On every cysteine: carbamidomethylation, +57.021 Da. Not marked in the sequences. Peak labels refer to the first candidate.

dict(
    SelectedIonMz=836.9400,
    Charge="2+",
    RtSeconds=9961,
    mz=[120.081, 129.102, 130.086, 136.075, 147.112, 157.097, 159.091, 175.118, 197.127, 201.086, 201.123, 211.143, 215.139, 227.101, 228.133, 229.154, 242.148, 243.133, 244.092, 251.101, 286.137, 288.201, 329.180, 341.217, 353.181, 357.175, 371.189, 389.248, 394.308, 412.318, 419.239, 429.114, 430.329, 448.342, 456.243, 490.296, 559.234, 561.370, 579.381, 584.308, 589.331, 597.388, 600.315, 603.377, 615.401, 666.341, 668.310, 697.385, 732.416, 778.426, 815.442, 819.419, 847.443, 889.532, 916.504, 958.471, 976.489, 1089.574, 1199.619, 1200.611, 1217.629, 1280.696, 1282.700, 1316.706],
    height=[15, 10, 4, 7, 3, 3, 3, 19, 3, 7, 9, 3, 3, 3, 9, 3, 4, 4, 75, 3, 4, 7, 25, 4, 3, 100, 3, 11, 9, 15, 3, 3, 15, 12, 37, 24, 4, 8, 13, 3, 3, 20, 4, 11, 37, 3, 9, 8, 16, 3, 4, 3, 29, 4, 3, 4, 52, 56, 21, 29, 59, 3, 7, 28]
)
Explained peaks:
- y1, 175.118
- y2, 288.201
- y3, 389.248
- y4, 490.296
- y5, 603.377
- y6, 732.416
- y7, 847.443
- y8, 976.489
- y9, 1089.574
- y10, 1217.629
- y11, 1316.706
- b2, 244.092
- b3, 357.175
- b4, 456.243
- b6, 697.385
- y8-H2O, 958.471
- y10-H2O, 1199.619
- y10-NH3, 1200.611
- y10-H2O++, 600.315
- a3, 329.180
- IT-H2O internal, 197.127
- IT internal, 215.139
- VQ internal, 228.133
- QL internal, 242.148
- EL internal, 243.133
- LVQ internal, 341.217
- QLE-H2O internal, 353.181
- QLE internal, 371.189
Peptide: [Carbamyl]-AELVQLEDEITTLR (prob. 99%)
PTMs: carbamylation on the N-terminus
Chemical formula: C71H121N19O27
Intensity explained: 71%
Backbone bonds with an ion: 12 of 13
From protein: Tumor protein D53 (TPD52L1, Q16890)
Protein positions: 41-54
Taxon: Homo sapiens
Residues whose order the peaks leave open: A1-E2

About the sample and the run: Organism(s): Homo sapiens. Proteolysis: trypsin. Fragmentation used: HCD.